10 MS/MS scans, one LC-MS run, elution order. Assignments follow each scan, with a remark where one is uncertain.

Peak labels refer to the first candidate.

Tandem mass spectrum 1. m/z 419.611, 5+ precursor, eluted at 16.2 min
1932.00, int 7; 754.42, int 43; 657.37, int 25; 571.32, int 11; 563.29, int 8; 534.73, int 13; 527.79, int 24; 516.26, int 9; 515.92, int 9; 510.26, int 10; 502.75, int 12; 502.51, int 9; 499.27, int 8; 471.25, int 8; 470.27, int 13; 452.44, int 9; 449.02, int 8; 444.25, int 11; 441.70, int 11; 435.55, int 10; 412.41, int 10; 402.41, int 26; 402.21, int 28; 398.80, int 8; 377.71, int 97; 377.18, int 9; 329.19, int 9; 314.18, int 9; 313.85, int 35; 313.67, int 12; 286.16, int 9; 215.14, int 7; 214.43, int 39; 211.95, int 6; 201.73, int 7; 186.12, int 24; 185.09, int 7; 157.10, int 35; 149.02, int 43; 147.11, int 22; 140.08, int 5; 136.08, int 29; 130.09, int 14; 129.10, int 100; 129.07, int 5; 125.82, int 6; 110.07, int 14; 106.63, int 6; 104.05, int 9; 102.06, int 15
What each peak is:
y1: 147.11
y5: 657.37
y5(2+): 329.19
y6: 754.42
y6(2+): 377.71
y8(2+): 470.27
y8(3+): 313.85
y9(2+): 527.79
y18(5+): 402.21
b2: 185.09
b5: 499.27
y1-H2O: 129.10
y1-NH3: 130.09
a2: 157.10
Imm-E: 102.06
y18(5+) 13C: 402.41
Possible sequences:
1) SPGTRPEDEADGKPPQREK, 90%
PTMs: none
Formula: C86H140N28O33
Monoisotopic mass: 2093.0138 Da
Protein's organism: Mus musculus
Order not shown by the fragments: G3-R5, P6-A10, G12-K13, P15-E18

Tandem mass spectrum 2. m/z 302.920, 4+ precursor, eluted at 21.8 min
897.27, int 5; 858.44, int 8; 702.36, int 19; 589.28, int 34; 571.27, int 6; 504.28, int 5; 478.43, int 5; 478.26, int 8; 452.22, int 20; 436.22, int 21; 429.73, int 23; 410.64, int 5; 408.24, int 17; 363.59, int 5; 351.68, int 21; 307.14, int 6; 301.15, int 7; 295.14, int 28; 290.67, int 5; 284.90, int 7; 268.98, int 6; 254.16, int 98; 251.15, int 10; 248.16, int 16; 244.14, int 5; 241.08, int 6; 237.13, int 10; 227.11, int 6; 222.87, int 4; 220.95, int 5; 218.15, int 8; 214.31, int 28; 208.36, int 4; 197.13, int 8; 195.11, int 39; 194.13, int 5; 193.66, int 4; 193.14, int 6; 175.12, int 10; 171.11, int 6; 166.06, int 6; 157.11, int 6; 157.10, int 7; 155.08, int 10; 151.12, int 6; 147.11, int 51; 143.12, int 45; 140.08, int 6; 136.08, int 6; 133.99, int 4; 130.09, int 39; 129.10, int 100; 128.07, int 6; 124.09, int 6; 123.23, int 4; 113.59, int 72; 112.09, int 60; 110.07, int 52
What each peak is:
y1: 147.11
y2: 248.16
y4: 452.22
y5: 589.28
y5(2+): 295.14
y6: 702.36
y6(2+): 351.68
y8: 858.44
y8(2+): 429.73
y9(2+): 478.26
b2: 254.16
b4: 408.24
y1-H2O: 129.10
y1-NH3: 130.09
y5-H2O: 571.27
b2-NH3: 237.13
internal PG: 155.08
internal GV: 157.10
internal PP: 195.11
internal HC: 241.08
internal LH: 251.15
Imm-H: 110.07
Imm-R-NH3: 112.09
Possible sequences:
1) RPPGVLHCTTK, 99%
PTMs: none
Formula: C52H89N17O14S
Monoisotopic mass: 1207.6496 Da
Protein's organism: Mus musculus
Order not shown by the fragments: R1-P2, C8-T9

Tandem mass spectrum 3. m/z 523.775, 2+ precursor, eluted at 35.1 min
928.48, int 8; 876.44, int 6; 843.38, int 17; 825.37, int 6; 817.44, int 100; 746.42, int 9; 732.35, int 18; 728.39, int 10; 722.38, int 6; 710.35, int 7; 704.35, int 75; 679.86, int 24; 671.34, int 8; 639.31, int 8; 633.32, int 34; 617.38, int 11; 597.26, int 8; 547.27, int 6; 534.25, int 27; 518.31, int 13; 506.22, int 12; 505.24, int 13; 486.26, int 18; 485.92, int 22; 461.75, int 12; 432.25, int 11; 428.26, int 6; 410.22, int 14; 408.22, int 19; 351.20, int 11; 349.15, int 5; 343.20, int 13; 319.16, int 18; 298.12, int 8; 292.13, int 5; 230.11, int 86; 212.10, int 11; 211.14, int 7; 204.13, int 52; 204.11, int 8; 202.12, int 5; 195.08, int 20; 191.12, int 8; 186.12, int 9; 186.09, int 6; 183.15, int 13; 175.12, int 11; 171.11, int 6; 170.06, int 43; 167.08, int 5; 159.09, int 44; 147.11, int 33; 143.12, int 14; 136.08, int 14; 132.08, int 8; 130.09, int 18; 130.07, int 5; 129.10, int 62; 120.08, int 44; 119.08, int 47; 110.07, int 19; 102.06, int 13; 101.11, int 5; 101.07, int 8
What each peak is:
y1: 175.12
y4: 534.25
y5: 633.32
y6: 704.35
y7: 817.44
b2: 230.11
b3: 343.20
y8-NH3: 928.48
b2-H2O: 212.10
a2: 202.12
Imm-Q: 101.07
Possible sequences:
1) TQLAVCQQR, 99%
PTMs: none
Formula: C42H75N15O14S
Monoisotopic mass: 1045.5339 Da
Protein's organism: Mus musculus
Order not shown by the fragments: T1-Q2, C6-Q8

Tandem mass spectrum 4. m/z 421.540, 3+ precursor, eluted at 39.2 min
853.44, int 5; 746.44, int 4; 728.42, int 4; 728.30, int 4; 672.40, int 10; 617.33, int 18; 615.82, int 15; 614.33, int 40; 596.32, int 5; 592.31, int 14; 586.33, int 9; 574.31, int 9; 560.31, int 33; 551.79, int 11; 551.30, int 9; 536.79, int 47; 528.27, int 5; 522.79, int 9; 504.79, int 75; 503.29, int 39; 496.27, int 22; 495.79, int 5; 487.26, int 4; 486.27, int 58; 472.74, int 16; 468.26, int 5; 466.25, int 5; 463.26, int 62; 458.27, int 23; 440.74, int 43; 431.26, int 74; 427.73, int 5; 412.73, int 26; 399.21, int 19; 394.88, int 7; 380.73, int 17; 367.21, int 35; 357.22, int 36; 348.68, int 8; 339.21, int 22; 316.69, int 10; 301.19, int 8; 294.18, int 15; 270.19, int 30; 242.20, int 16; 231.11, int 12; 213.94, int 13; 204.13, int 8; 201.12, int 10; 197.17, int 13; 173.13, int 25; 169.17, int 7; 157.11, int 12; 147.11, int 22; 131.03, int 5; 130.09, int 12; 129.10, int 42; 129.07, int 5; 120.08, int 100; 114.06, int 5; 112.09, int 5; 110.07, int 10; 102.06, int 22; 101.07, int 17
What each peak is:
y1: 147.11
y2: 204.13
y8(2+): 466.25
y9(2+): 522.79
y1-H2O: 129.10
y1-NH3: 130.09
Imm-E: 102.06
Imm-R-NH3: 112.09
Possible sequences:
1) CDLEDERVVGK, 90%
PTMs: none
Formula: C51H87N15O20S
Monoisotopic mass: 1261.5973 Da
Order not shown by the fragments: C1-D2, E4-V9

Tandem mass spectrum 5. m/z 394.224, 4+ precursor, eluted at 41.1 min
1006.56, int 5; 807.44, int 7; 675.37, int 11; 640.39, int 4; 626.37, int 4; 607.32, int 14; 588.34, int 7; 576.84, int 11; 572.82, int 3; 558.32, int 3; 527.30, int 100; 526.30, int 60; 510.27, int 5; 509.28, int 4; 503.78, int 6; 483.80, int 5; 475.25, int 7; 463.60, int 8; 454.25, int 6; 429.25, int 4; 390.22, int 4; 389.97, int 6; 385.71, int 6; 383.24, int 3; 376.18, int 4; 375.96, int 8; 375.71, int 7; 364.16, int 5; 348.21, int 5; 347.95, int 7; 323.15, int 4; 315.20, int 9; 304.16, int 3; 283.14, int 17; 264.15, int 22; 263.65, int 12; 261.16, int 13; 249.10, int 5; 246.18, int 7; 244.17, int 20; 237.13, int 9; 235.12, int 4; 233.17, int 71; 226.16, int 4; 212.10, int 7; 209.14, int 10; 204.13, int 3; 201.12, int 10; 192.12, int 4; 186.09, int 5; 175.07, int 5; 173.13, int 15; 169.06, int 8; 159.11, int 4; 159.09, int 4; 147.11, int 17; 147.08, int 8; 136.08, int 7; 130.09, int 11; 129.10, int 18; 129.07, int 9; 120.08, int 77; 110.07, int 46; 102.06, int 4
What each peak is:
y1: 147.11
y2: 246.18
y3: 383.24
y3(2+): 192.12
y8(2+): 483.80
y9(2+): 576.84
y10(2+): 626.37
y11(3+): 463.60
y11(4+): 347.95
b2: 186.09
b3: 323.15
y1-H2O: 129.10
y1-NH3: 130.09
b2-NH3: 169.06
precursor-NH3(4+): 389.97
Imm-H: 110.07
Imm-W: 159.09
y11(4+) 13C: 348.21
precursor-NH3(4+) 13C: 390.22
Possible sequences:
1) GQHVWQRLSVHVK, 99%
PTMs: none
Formula: C71H112N24O17
Monoisotopic mass: 1572.8637 Da
Protein's organism: Mus musculus
Order not shown by the fragments: G1-Q2, Q6-V10

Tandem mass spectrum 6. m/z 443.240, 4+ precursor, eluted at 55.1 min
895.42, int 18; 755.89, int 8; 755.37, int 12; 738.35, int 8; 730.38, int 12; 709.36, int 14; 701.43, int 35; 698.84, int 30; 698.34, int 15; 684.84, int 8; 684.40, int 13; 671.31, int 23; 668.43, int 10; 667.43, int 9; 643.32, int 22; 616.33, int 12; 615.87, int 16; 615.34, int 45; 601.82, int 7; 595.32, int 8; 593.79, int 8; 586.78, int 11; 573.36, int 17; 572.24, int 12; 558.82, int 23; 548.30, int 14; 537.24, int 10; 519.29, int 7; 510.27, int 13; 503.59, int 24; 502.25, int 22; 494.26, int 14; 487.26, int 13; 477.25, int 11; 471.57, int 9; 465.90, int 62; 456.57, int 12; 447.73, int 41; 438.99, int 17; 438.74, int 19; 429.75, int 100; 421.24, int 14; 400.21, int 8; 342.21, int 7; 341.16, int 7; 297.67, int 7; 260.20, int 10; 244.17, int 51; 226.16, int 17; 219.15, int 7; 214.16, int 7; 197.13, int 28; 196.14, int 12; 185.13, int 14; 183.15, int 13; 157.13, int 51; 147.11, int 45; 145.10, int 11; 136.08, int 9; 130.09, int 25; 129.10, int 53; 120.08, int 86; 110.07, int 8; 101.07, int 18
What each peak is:
y1: 147.11
y2: 244.17
y7(2+): 429.75
y8(2+): 487.26
y12(3+): 477.25
y13(3+): 510.27
y1-H2O: 129.10
y1-NH3: 130.09
y2-H2O: 226.16
y7-NH3(2+): 421.24
b5-NH3: 595.32
b5-H2O(2+): 297.67
b6-NH3: 709.36
b8-NH3: 895.42
b8-H2O(2+): 447.73
b12-H2O(2+): 698.34
b12-NH3(2+): 698.84
b13-NH3(2+): 755.37
a1: 101.07
a2: 214.16
precursor-H2O(4+): 438.74
precursor-NH3(4+): 438.99
internal LRCE: 502.25
Possible sequences:
1) QLVRDNADLRCELPK, 90%
PTMs: none
Formula: C74H128N24O24S
Monoisotopic mass: 1768.9254 Da
Order not shown by the fragments: Q1-L2, R4-A7, L9-L13

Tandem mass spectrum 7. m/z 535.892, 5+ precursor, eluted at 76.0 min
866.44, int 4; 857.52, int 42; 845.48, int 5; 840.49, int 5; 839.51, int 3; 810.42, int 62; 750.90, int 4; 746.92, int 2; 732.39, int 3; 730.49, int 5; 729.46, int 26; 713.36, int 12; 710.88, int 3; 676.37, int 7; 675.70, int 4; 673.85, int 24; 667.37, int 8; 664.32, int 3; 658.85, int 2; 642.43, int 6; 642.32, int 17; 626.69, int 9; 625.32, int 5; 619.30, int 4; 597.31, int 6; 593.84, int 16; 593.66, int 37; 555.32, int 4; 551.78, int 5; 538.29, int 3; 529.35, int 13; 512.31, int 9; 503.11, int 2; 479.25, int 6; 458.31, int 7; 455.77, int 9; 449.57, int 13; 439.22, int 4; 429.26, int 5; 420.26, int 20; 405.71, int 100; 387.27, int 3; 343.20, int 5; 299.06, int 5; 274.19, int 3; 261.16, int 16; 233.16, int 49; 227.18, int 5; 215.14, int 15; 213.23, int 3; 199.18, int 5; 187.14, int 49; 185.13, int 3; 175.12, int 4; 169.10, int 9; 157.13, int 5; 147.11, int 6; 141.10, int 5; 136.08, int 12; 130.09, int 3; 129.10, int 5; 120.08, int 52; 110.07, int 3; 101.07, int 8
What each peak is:
y1: 147.11
y3: 439.22
y4: 538.29
y11(2+): 658.85
y13(2+): 750.90
b2: 215.14
y1-H2O: 129.10
y1-NH3: 130.09
a2: 187.14
Imm-H: 110.07
Imm-F: 120.08
Imm-Y: 136.08
Possible sequences:
1) TIIIHHEAIFPSPRELEGPVYEK, 90%
PTMs: none
Formula: C124H191N31O35
Monoisotopic mass: 2674.4119 Da
Protein's organism: Mus musculus
Order not shown by the fragments: T1-I2, I3-F10, P11-S12, P13-P19, Y21-E22

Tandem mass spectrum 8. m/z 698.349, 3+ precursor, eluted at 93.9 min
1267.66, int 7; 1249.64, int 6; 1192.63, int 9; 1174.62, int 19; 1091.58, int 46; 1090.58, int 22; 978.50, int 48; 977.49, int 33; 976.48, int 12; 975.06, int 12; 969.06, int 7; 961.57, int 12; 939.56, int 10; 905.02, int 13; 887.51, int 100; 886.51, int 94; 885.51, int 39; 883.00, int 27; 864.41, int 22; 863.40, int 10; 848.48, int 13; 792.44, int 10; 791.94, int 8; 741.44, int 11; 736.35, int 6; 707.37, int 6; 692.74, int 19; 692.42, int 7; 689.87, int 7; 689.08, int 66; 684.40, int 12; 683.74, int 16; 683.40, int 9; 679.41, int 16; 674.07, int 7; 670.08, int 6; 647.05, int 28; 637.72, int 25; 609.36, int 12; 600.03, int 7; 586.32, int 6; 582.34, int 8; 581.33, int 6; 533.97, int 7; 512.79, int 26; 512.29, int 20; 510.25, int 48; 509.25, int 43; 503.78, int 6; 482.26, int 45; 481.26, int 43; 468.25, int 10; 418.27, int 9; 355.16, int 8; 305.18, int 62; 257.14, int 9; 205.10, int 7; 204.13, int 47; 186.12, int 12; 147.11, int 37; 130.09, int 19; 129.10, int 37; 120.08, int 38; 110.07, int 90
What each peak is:
y1: 147.11
y12(2+): 707.37
b2: 205.10
y1-H2O: 129.10
y1-NH3: 130.09
y5-H2O: 586.32
b14-H2O(2+): 736.35
Imm-H: 110.07
Imm-F: 120.08
Possible sequences:
1) FGTCTGILTSLEEHSEQLK, 60%

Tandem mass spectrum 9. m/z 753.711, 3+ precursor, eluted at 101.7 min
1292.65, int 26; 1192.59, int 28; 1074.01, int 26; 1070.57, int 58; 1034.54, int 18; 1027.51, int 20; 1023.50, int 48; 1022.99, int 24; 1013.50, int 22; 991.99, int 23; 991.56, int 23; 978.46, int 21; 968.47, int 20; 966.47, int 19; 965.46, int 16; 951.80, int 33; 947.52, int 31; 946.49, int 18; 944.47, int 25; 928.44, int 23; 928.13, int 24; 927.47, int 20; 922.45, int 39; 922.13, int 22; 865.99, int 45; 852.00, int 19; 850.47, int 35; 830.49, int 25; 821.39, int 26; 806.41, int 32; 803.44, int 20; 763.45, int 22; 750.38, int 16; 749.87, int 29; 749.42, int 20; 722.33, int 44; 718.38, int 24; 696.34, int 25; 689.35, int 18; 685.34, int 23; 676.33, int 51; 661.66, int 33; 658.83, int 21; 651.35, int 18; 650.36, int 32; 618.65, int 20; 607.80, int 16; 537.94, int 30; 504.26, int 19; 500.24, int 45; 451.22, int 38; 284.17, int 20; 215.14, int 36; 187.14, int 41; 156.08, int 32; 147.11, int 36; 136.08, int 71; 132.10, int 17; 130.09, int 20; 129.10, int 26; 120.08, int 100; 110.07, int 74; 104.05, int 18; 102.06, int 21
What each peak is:
y1: 147.11
y2: 284.17
y4: 504.26
y6: 722.33
y7: 821.39
y8: 968.47
y17(2+): 1022.99
b2: 215.14
b10: 1192.59
y1-H2O: 129.10
y1-NH3: 130.09
a2: 187.14
internal REVD: 500.24
Imm-E: 102.06
Imm-M: 104.05
Imm-H: 110.07
Imm-F: 120.08
Imm-Y: 136.08
y17(2+) 13C: 1023.50
Possible sequences:
1) LTSDYLREVDVFVSMGYHK, 90%
PTMs: none
Formula: C102H155N25O31S
Monoisotopic mass: 2258.1042 Da
Protein's organism: Mus musculus
Order not shown by the fragments: L1-T2, S3-D10, S14-M15, G16-Y17

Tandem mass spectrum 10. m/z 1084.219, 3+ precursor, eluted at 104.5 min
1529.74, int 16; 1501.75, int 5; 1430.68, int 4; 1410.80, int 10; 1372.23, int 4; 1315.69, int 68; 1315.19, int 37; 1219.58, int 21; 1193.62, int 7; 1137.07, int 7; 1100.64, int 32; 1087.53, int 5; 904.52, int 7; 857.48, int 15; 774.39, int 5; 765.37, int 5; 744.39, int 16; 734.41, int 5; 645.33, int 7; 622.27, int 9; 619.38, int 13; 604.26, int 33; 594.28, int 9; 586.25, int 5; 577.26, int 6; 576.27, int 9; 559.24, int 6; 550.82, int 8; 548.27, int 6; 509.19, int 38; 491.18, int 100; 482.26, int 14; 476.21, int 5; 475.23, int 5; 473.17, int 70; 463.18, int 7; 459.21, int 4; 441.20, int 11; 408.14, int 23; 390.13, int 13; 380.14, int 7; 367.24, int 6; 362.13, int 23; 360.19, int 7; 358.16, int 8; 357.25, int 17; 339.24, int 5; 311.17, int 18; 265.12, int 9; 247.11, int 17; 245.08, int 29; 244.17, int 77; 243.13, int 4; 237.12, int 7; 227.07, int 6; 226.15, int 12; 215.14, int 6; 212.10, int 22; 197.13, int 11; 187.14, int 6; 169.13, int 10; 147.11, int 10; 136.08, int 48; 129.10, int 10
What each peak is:
y1: 147.11
y2: 244.17
y3: 357.25
y5: 619.38
y6: 734.41
y8: 904.52
y10: 1100.64
y10(2+): 550.82
y13: 1410.80
y23(2+): 1315.19
b2: 245.08
b3: 408.14
b4: 509.19
b5: 622.27
y1-H2O: 129.10
y2-H2O: 226.15
y3-H2O: 339.24
b2-H2O: 227.07
b3-H2O: 390.13
b4-H2O: 491.18
b5-H2O: 604.26
a3: 380.14
a5: 594.28
internal VP-CO: 169.13
internal TI-CO: 187.14
internal VP: 197.13
internal PN: 212.10
internal TI: 215.14
internal YT-CO: 237.12
internal YT-H2O: 247.11
internal YT: 265.12
internal PNV: 311.17
internal PVGID: 482.26
internal PVGIDY: 645.33
Imm-Y: 136.08
y23(2+) 13C: 1315.69
Possible sequences:
1) EDYTIPDEYRIGPYQPNVPVGIDYVIPK, 90%
PTMs: none
Formula: C151H224N34O46
Monoisotopic mass: 3249.6234 Da
Protein's organism: Mus musculus
Order not shown by the fragments: E1-D2, P6-Q15, P16-V18, P19-V20, G21-I22, Y24-V25

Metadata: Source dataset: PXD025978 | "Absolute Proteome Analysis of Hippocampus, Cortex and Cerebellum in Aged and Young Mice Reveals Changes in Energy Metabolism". Derived from Mus musculus. Conditions of this sample: strain: C57BL/10J; extract: SDS lysate, MED FASP LysC and trypsin digest. Protease: trypsin. How were the spectra acquired? On Q Exactive HF, using HCD.